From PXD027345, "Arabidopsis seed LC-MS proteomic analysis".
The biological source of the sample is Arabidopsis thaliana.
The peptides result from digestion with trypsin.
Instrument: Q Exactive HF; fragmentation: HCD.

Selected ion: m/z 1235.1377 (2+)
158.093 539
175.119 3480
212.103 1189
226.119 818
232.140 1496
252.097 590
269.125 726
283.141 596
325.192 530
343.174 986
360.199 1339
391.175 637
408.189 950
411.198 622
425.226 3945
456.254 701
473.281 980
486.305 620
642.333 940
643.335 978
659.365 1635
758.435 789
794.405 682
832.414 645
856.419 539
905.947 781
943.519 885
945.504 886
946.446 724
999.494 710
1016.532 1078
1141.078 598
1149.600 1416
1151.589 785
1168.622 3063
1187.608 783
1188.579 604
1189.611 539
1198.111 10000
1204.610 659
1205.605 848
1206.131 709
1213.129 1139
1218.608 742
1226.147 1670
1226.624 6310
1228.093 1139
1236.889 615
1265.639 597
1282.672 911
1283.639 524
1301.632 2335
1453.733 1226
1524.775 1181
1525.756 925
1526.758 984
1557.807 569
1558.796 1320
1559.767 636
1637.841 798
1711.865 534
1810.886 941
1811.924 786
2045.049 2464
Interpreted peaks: 175.12 [y1 +R], 232.14 [y2 +G], 360.20 [y3 +Q], 473.28 [y4 +L], 659.37 [y5 +W], 758.44 [y6 +V], 943.52 [y8 +GQ], 1168.62 [y10 +PQ], 1282.67 [y11 +N], 1453.73 [y13 +GN], 1524.78 [y14 +A], 1637.84 [y15 +L], 2045.05 [y18 +PFY], 1149.60 [y20++ +PR], 269.13 [b2 +(+57.02)-NP], 425.23 [b3 +R], 832.41 [b6 +PFY], 945.50 [b7 +L], 1016.53 [b8 +A], 1187.61 [b10 +GN], 1301.63 [b11 +N], 1526.76 [b13 +PQ], 856.42 [b15++ +GQ], 1810.89 [b16 +V], 905.95 [b16++], 158.09 [y1-NH3], 343.17 [y3-NH3], 456.25 [y4-NH3], 642.33 [y5-NH3], 1151.59 [y10-NH3], 1265.64 [y11-NH3], 1141.08 [y20-NH3++], 252.10 [b2-NH3], 999.49 [b8-NH3], 1283.64 [b11-H2O], 1226.15 [precursor-H2O++], 1226.62 [precursor-NH3++], 212.10 [internal NP], 226.12 [internal PQ], 283.14 [internal PQG], 408.19 [internal PFY], 411.20 [internal PQGQ]
Call: (+57.02)-NPRPFYLAGNNPQGQVWLQGR
Confidence: probable, 90%
Mods: carbamidomethylation on the N-terminus
Elemental formula: C111H165N35O30
Monoisotopic mass: 2468.2462 Da
Error: +5.9 ppm
Share of listed intensity explained: 68%